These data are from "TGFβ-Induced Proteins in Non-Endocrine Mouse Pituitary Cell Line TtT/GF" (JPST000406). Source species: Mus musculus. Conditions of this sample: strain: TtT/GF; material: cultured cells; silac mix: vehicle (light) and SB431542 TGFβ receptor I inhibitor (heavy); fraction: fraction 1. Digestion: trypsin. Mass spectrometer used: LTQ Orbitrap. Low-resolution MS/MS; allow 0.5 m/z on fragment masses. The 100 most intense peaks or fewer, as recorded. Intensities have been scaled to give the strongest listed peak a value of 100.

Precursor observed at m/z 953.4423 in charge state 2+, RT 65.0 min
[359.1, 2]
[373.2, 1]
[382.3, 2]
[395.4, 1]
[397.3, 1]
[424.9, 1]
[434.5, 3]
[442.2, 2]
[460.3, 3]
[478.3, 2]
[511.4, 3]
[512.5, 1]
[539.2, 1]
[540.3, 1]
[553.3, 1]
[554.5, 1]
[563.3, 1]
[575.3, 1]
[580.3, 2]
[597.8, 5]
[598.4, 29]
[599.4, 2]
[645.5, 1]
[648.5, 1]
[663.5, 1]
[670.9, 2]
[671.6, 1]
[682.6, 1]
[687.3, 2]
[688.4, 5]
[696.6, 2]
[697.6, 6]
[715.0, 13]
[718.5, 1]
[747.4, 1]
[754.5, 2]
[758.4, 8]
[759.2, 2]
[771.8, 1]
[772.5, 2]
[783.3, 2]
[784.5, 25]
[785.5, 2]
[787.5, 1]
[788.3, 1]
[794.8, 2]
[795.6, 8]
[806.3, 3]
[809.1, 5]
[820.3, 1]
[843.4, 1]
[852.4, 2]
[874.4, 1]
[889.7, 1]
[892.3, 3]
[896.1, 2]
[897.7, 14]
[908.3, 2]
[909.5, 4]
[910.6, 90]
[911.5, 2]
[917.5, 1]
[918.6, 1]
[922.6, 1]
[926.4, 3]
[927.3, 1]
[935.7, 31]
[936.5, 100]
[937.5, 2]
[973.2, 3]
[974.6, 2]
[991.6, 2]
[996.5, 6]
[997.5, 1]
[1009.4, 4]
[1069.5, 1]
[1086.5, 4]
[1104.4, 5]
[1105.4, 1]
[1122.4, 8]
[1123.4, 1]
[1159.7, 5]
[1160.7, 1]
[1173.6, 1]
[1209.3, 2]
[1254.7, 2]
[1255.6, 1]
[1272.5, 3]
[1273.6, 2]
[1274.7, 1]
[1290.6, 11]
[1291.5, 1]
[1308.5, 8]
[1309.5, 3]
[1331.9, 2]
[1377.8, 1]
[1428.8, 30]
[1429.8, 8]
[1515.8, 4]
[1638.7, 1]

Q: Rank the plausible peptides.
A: DSSTSPGDYVLSVSENSR[Label:13C(6)]
ID confidence: almost certain

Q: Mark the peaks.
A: 382.3 y3, 511.4 y4, 598.4 y5, 697.6 y6, 784.5 y7, 897.7 y8, 996.5 y9, 1159.7 y10, 1331.9 y12, 1428.8 y13, 715.0 y13(2+), 1515.8 y14, 758.4 y14(2+), 809.1 y15(2+), 910.6 b9, 1009.4 b10, 1122.4 b11, 1308.5 b13, 460.3 b5-H2O, 892.3 b9-H2O, 991.6 b10-H2O, 1104.4 b11-H2O, 1290.6 b13-H2O, 512.5 y4 isotope, 599.4 y5 isotope, 785.5 y7 isotope, 911.5 b9 isotope, 997.5 y9 isotope, 1105.4 b11-H2O isotope, 1123.4 b11 isotope, 1160.7 y10 isotope, 1291.5 b13-H2O isotope, 1309.5 b13 isotope, 1429.8 y13 isotope

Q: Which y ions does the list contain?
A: y3, y4, y5, y6, y7, y8, y9, y10, y12, y13, y14 and y15.

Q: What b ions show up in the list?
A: b9, b10, b11 and b13.